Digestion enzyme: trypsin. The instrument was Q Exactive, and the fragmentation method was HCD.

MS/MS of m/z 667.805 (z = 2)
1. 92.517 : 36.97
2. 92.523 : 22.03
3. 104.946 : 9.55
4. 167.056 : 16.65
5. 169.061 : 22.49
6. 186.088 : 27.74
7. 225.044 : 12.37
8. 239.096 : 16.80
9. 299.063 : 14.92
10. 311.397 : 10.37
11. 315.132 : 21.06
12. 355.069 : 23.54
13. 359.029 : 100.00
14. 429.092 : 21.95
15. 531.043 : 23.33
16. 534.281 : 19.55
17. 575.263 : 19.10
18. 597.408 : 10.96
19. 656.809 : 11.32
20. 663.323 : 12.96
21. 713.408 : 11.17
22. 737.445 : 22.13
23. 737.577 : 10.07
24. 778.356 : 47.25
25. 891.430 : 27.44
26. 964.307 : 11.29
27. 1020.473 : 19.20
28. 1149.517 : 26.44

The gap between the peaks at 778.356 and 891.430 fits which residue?
Peak-to-peak difference 113.074; matches leucine or isoleucine (L/I), residue mass 113.084.

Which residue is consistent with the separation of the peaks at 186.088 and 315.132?
The interval measures 129.044 and matches glutamate (E), residue mass 129.043.

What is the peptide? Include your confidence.
GQEEIDEAC(cam)KR
Posterior probability: 99%
Other contenders: n/a

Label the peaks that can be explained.
534.281 is y4 | 663.323 is y5 | 778.356 is y6 | 891.430 is y7 | 1020.473 is y8 | 1149.517 is y9 | 575.263 is y9++ | 186.088 is b2 | 315.132 is b3 | 169.061 is b2-NH3

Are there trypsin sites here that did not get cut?
1: after K10.

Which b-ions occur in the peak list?
b2 and b3.

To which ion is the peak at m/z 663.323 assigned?
The identity of the m/z 663.323 peak is y5: the last 5 residues (EACKR), charge 1+.

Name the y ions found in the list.
y4, y5, y6, y7, y8 and y9.